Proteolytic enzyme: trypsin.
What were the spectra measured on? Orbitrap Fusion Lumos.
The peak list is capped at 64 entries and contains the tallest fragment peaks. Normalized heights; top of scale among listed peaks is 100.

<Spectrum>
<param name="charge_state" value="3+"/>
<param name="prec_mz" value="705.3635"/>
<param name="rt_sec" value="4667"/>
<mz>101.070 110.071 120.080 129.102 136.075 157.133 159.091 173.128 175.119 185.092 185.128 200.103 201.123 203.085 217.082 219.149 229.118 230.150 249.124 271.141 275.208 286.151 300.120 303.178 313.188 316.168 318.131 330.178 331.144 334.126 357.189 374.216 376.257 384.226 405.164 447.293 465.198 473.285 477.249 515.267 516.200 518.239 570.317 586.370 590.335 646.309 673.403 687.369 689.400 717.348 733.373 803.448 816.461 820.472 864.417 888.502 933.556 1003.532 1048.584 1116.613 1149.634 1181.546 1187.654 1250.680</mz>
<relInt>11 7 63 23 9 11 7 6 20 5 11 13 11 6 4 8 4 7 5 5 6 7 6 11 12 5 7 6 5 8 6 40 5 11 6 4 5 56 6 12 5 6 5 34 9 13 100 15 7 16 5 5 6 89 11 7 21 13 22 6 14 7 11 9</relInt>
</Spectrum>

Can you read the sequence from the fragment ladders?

For precursor m/z 705.3635 and charge 3+: neutral mass 2113.069 Da.

Starting from water plus a proton (19.018), the y series reads from the C-terminus:
y1 175.119: +156.101 = R
y2 303.178: +128.059 = Q
y3 374.216: +71.038 = A
y4 473.285: +99.069 = V
y5 586.370: +113.085 = L/I
y6 673.403: +87.033 = S
y7 820.472: +147.069 = F
y8 933.556: +113.084 = L/I
y9 1048.584: +115.028 = D
y10 1149.634: +101.050 = T
y11 1250.680: +101.046 = T
From the end of the y ladder to the whole peptide (MH+): 863.40 = a gap, not read here

b series, N-terminal residue first, counted from a proton (1.007):
b2 185.128: +184.121 = a gap that may be A + L/I (this step gives no order)
b3 313.188: +128.060 = Q
b4 384.226: +71.038 = A
b5 515.267: +131.041 = M
b6 646.309: +131.042 = M
b7 717.348: +71.039 = A
b8 864.417: +147.069 = F
b(n) 1181.546: +317.129 = a gap that may be M + W (this step gives no order)

That gives [184.121 Da]QAMMAFTTDLFSLVAQR; these steps do not settle the rest. Leu and Ile weigh the same, so both are written L.

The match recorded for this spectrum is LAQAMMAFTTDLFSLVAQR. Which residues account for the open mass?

LA accounts for the 184.121 gap (calc. 184.121).
The peptide's calculated mass is 2113.070 Da.

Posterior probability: 99%
Matched peaks:
mz,ion
101.070,imm. Q
120.080,imm. F
157.133,a2
173.128,int(SL-CO)
175.119,y1
185.128,b2
200.103,int(AQ)
201.123,int(SL)
203.085,int(AM)
217.082,int(TD)
229.118,int(DL)
249.124,int(FT)
271.141,int(AQA)
286.151,y2-NH3
300.120,int(TTD-H2O)
303.178,y2
313.188,b3
318.131,int(TTD)
331.144,int(QAM)
334.126,int(AMM)
357.189,y3-NH3
374.216,y3
384.226,b4
405.164,int(AMMA)
465.198,int(FTTD)
473.285,y4
515.267,b5
586.370,y5
646.309,b6
673.403,y6
717.348,b7
803.448,y7-NH3
820.472,y7
864.417,b8
933.556,y8
1048.584,y9
1149.634,y10
1181.546,b11
1250.680,y11